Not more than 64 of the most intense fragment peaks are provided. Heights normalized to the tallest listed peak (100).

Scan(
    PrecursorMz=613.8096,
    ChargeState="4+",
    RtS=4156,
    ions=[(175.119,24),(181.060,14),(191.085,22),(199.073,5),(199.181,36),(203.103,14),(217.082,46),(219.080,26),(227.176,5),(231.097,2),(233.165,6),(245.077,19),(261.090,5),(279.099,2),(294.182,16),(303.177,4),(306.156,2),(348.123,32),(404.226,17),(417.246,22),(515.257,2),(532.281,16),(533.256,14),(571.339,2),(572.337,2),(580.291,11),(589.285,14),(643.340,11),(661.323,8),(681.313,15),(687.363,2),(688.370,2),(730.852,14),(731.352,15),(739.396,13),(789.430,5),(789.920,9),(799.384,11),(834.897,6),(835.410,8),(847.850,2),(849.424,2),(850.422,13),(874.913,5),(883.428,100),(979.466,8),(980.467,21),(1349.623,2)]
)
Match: LLSMEIPAHVSDNLRDEDIER
Conf.: 0.99
Also possible: none in contention
Mods: none
Monoisotopic mass: 2451.2064 Da
Bond coverage: 11 of 20
Observed mass: 2451.209 Da
Order taken from the database: S3-I6, S11-D12, N13-D16, I19-E20
Peak identities:
- y15 2+, 883.428
- int DE-CO, 217.082
- a2, 199.181
- int SME, 348.123
- int SM, 219.080
- y1, 175.119
- int SM-CO, 191.085
- y3, 417.246
- int DE, 245.077
- y4, 532.281
- y12 2+ isotope, 731.352
- y11 2+, 681.313
- y15 3+, 589.285
- y12 2+, 730.852
- y13 3+, 533.256
- y13 2+, 799.384
- y9 2+, 580.291
- y5, 661.323
- y14 2+, 834.897
- y15-NH3 2+, 874.913
- b2, 227.176
- int ME, 261.090
- int PAH, 306.156
- b6, 687.363

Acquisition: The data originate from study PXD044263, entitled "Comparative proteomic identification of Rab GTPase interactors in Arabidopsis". The material is from Arabidopsis thaliana. Sample details: strain: Col-0; material: roots; treatment: naphthyl acetic acid; dose: 5 µM; time: 3 days after treatment (17 days growth); medium: 0.3x Murashige and Skoog, 1% sucrose, liquid; extract: anti-GFP co-immunoprecipitation of crosslinked microsomes. For digestion, trypsin was used. MS instrument: Q Exactive.